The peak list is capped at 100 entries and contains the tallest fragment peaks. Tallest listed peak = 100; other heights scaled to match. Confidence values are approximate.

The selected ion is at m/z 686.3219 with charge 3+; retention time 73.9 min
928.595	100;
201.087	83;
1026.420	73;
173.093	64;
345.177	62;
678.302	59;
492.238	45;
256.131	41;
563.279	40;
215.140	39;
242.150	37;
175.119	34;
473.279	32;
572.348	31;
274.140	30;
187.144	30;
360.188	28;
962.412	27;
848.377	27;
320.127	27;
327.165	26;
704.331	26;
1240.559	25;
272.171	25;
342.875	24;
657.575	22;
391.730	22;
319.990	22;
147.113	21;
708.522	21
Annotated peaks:
m/z 173.093: a2
m/z 175.119: y1
m/z 201.087: b2
m/z 242.150: internal-GAI
m/z 492.238: y4
m/z 563.279: y5
m/z 678.302: y6
m/z 704.331: b7
m/z 848.377: y8-CH4SO
m/z 962.412: y9-CH4SO
m/z 1026.420: y9
m/z 1240.559: y11
Proposed peptide: AELDFGAITLNSM(+15.99)DATSER 90%
Formula: C85H137N23O34S | Calculated mass: 2055.9419 Da | Error: +1.0 ppm | Share of listed intensity explained: 47% | Backbone bonds with an ion: 8 of 18 | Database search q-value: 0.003 | From protein: Argininosuccinate lyase (ASL, Q3SZJ0) | Position in protein: 218-236 | Taxon: Bos taurus

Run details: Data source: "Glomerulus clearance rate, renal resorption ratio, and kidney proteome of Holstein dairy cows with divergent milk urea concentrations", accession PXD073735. Species sampled: Bos taurus. enzyme=trypsin. The spectra were recorded on Q Exactive HF.